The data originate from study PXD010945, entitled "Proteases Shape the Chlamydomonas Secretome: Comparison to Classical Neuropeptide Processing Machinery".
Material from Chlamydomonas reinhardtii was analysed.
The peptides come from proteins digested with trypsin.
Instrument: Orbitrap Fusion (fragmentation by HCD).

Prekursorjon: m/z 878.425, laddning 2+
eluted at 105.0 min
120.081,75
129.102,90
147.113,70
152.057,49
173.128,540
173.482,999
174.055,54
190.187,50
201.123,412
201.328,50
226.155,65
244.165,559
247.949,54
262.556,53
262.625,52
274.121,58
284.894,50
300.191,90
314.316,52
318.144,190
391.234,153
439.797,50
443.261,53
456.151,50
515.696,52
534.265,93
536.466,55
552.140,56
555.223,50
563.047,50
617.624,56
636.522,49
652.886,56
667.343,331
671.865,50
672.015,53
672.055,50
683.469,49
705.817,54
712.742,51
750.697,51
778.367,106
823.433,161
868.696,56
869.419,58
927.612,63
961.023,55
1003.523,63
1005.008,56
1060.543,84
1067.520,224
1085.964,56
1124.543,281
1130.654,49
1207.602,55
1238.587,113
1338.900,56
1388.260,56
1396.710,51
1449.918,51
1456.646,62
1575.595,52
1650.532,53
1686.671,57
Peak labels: y2+ (244.165), a2+ (173.128), b2+ (201.123), y5+ (667.343), y10+ (1124.543), y9+ (1067.520), internal VW[+31.9898] (318.144), y7+ (823.433), y3+ (391.234), y11+ (1238.587), y13++ (778.367), y9++ (534.265), b3+ (300.191), y1-H2O+ (129.102), y10-CH4SO+ (1060.543), immonium F (120.081), y1+ (147.113), y2-H2O+ (226.155), y9-CH4SO+ (1003.523), y12+ (1456.646), precursor-H2O++ (869.419)
Best hit: TVVW[+31.9898]NGPM[+15.9949]GVFEFPK (0.90)
Modifications: dioxidation on W4 and oxidation on M8 | Chemical formula: C82H118N18O23S | Calculated monoisotopic mass: 1754.8338 Da | Matched intensity: 54% | Cleavages seen: 10 of 14 | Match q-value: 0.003 | Order not shown by the fragments: T1-V2, P7-M8, G9-V10, F11-E12